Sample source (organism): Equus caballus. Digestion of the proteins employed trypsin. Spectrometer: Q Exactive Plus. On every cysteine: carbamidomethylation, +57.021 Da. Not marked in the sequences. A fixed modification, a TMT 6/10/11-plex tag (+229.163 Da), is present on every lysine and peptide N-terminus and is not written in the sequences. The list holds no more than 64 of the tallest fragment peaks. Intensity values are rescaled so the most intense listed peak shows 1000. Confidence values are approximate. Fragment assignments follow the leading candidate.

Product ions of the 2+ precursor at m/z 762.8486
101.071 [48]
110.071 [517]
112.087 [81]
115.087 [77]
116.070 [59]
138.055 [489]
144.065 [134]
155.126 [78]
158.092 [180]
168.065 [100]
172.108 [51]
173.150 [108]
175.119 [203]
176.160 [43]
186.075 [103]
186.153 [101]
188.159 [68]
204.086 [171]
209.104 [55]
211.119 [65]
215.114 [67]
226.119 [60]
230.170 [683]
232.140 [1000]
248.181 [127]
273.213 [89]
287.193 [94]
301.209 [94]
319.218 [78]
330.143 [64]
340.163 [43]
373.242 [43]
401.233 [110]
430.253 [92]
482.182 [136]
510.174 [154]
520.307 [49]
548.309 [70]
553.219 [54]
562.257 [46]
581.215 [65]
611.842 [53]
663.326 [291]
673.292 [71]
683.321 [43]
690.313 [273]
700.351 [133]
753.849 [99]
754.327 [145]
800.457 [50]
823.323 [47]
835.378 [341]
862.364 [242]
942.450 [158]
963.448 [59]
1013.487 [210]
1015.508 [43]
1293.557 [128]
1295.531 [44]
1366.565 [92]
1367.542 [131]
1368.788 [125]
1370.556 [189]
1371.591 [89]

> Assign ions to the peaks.
101.071 imm(Q), 112.087 imm(R-NH3), 158.092 y1-NH3+, 175.119 y1+, 215.114 y2-NH3+, 230.170 tag ion, 232.140 y2+, 287.193 b1+, 330.143 y3-NH3+, 373.242 a2+, 401.233 b2+, 520.307 a3+, 548.309 b3+, 562.257 y5+, 663.326 b4+, 673.292 y6-NH3+, 690.313 y6+, 753.849 precursor-H2O++, 754.327 precursor-NH3++, 835.378 b6+, 862.364 y8+, 963.448 b7+, 1293.557 b10+

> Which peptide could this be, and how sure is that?
1) GNFDGDQTNDGR	99%